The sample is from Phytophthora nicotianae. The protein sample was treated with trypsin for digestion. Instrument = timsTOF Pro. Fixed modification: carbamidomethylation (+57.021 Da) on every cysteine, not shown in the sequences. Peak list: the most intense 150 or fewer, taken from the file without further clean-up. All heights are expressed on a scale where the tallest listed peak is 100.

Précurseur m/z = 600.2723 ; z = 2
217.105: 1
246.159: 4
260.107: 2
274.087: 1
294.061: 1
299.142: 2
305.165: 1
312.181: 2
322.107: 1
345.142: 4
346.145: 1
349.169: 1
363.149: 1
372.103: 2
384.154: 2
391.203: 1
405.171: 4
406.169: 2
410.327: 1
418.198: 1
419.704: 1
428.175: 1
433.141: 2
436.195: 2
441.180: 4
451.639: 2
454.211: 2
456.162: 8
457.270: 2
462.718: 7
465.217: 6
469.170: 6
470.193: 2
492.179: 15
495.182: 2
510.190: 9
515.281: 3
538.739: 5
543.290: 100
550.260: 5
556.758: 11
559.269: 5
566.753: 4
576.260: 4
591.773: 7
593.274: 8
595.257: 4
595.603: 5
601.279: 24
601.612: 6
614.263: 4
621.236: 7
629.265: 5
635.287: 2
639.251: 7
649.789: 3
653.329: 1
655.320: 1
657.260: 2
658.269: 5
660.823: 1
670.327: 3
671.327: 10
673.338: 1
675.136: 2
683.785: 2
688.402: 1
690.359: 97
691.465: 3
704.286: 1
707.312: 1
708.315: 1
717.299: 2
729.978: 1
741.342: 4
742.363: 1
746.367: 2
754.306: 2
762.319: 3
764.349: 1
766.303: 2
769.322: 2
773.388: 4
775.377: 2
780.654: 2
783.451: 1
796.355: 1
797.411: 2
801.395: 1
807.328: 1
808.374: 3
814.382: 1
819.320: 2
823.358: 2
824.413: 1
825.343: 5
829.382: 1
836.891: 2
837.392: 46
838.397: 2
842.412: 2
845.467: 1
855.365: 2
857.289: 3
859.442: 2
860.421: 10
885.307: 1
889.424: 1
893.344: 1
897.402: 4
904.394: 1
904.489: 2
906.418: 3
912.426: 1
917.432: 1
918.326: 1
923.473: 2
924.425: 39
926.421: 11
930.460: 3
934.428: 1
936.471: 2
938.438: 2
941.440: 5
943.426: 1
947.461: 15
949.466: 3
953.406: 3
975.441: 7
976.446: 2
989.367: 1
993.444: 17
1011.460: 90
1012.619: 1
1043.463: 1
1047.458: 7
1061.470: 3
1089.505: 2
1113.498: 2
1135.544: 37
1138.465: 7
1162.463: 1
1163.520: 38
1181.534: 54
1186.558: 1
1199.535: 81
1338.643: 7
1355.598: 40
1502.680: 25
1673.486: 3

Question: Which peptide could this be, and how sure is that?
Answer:
* STSSM(ox)FPAEAR - 99%

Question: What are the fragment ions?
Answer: 246.159: y2; 322.107: int SSM(ox); 345.142: b4-H2O; 346.145: b4-H2O iso1; 363.149: b4; 454.211: y8-NH3^2; 462.718: y8^2; 492.179: b5-H2O; 510.190: b5; 543.290: y5; 556.758: y10^2; 629.265: a6; 639.251: b6-H2O; 657.260: b6; 673.338: y6-NH3; 690.359: y6; 754.306: b7; 807.328: b8-H2O; 825.343: b8; 837.392: y7; 838.397: y7 iso1; 906.418: y8-H2O; 924.425: y8; 947.461: y9-CH4SO; 993.444: y9-H2O; 1011.460: y9; 1199.535: precursor

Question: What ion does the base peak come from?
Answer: m/z 543.290: y5, the last 5 residues (PAEAR), charge 1+.